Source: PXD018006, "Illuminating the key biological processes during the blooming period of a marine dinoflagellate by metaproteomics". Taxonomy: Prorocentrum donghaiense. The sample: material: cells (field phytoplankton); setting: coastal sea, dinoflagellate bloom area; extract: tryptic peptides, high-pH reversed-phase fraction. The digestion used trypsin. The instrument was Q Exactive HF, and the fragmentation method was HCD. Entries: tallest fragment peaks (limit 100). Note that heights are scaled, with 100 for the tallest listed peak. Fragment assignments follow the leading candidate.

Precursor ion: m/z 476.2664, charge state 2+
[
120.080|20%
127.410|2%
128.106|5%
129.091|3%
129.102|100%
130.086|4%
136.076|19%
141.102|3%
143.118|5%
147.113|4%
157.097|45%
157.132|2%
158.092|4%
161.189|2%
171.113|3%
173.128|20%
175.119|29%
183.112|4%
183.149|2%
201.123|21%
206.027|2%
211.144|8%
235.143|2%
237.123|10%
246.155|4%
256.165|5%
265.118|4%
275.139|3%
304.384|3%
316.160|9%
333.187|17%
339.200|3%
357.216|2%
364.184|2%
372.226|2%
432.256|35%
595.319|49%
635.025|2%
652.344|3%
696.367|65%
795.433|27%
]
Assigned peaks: 129.102 [a2], 696.367 [y6], 595.319 [y5], 157.097 [b2], 432.256 [y4], 175.119 [y1], 795.433 [y7], 201.123 [internal-VT], 173.128 [internal-VT-CO], 136.076 [Y immonium], 333.187 [y3], 237.123 [internal-TY-CO], 316.160 [y3-NH3], 256.165 [b3], 265.118 [internal-TY], 158.092 [y1-NH3], 246.155 [y2], 183.112 [internal-VT-H2O], 339.200 [b4-H2O], 357.216 [b4], 364.184 [internal-VTY]
Sequences that fit:
* GVVTYVSAR [high, 99%]
Modifications: none | Precursor error: -0.3 ppm | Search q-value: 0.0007 | Protein match: MORN repeat-containing protein 5 (PCOR1329_LOCUS22706, A0ABN9RQ63) | Measured neutral mass: 950.518 Da